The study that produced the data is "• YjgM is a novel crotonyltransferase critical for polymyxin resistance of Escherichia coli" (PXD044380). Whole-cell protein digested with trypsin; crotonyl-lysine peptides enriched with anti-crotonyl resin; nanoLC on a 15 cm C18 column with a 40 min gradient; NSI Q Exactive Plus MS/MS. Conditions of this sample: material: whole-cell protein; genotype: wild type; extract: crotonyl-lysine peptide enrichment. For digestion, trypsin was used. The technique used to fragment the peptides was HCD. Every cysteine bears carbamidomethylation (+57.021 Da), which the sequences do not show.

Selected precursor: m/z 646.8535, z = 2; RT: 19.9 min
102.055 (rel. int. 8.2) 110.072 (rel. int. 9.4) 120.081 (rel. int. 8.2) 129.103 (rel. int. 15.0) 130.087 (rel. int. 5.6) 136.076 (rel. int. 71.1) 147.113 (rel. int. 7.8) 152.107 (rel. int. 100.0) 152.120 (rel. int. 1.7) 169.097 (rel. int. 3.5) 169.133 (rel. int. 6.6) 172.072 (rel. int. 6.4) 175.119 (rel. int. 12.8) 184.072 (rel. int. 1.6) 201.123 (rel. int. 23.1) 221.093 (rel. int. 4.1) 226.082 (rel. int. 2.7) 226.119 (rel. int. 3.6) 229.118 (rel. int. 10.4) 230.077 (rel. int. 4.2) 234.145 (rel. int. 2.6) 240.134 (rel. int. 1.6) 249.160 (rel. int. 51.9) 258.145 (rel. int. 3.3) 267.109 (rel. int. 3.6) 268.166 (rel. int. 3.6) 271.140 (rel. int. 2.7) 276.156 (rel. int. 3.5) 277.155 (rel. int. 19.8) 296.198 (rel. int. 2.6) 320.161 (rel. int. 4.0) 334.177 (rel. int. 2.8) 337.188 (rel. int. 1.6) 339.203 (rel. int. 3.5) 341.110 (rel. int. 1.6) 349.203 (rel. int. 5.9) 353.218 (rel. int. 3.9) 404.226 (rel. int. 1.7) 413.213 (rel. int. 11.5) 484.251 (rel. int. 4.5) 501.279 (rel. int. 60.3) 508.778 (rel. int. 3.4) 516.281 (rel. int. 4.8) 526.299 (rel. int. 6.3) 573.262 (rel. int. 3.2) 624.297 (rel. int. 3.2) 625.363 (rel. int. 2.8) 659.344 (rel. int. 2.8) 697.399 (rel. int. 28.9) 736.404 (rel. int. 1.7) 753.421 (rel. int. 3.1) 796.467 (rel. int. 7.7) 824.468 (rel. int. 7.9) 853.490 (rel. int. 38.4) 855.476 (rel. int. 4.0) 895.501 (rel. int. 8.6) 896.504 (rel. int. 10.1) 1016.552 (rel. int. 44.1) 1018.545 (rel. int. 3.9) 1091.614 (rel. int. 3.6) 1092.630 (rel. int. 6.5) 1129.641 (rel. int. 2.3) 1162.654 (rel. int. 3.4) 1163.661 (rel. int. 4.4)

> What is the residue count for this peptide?
Residue count: 11.

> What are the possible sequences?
{"YLYGVK[Crotonyl]PGATR": 0.99}

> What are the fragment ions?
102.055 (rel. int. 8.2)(n/a) 110.072 (rel. int. 9.4)(n/a) 120.081 (rel. int. 8.2)(n/a) 129.103 (rel. int. 15.0)(n/a) 130.087 (rel. int. 5.6)(n/a) 136.076 (rel. int. 71.1)(imm. Y) 147.113 (rel. int. 7.8)(n/a) 152.107 (rel. int. 100.0)(n/a) 152.120 (rel. int. 1.7)(n/a) 169.097 (rel. int. 3.5)(n/a) 169.133 (rel. int. 6.6)(n/a) 172.072 (rel. int. 6.4)(n/a) 175.119 (rel. int. 12.8)(y1) 184.072 (rel. int. 1.6)(n/a) 201.123 (rel. int. 23.1)(n/a) 221.093 (rel. int. 4.1)(int. YG) 226.082 (rel. int. 2.7)(n/a) 226.119 (rel. int. 3.6)(int. PGA) 229.118 (rel. int. 10.4)(n/a) 230.077 (rel. int. 4.2)(n/a) 234.145 (rel. int. 2.6)(n/a) 240.134 (rel. int. 1.6)(n/a) 249.160 (rel. int. 51.9)(a2) 258.145 (rel. int. 3.3)(n/a) 267.109 (rel. int. 3.6)(n/a) 268.166 (rel. int. 3.6)(n/a) 271.140 (rel. int. 2.7)(n/a) 276.156 (rel. int. 3.5)(n/a) 277.155 (rel. int. 19.8)(b2) 296.198 (rel. int. 2.6)(int. VK[Crotonyl]) 320.161 (rel. int. 4.0)(int. YGV) 334.177 (rel. int. 2.8)(int. LYG) 337.188 (rel. int. 1.6)(n/a) 339.203 (rel. int. 3.5)(n/a) 341.110 (rel. int. 1.6)(n/a) 349.203 (rel. int. 5.9)(y6²⁺) 353.218 (rel. int. 3.9)(int. GVK[Crotonyl]) 404.226 (rel. int. 1.7)(y4) 413.213 (rel. int. 11.5)(n/a) 484.251 (rel. int. 4.5)(y5-NH3) 501.279 (rel. int. 60.3)(y5) 508.778 (rel. int. 3.4)(y9²⁺) 516.281 (rel. int. 4.8)(int. YGVK[Crotonyl]) 526.299 (rel. int. 6.3)(n/a) 573.262 (rel. int. 3.2)(n/a) 624.297 (rel. int. 3.2)(n/a) 625.363 (rel. int. 2.8)(n/a) 659.344 (rel. int. 2.8)(n/a) 697.399 (rel. int. 28.9)(y6) 736.404 (rel. int. 1.7)(n/a) 753.421 (rel. int. 3.1)(n/a) 796.467 (rel. int. 7.7)(y7) 824.468 (rel. int. 7.9)(n/a) 853.490 (rel. int. 38.4)(y8) 855.476 (rel. int. 4.0)(n/a) 895.501 (rel. int. 8.6)(n/a) 896.504 (rel. int. 10.1)(n/a) 1016.552 (rel. int. 44.1)(y9) 1018.545 (rel. int. 3.9)(n/a) 1091.614 (rel. int. 3.6)(n/a) 1092.630 (rel. int. 6.5)(n/a) 1129.641 (rel. int. 2.3)(y10) 1162.654 (rel. int. 3.4)(n/a) 1163.661 (rel. int. 4.4)(n/a)

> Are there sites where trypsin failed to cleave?
The peptide contains none.

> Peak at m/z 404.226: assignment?
The signal at m/z 404.226 corresponds to y4, namely the last 4 residues (GATR), charge 1+.

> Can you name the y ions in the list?
y1, y4, y5, y6, y7, y8, y9 and y10.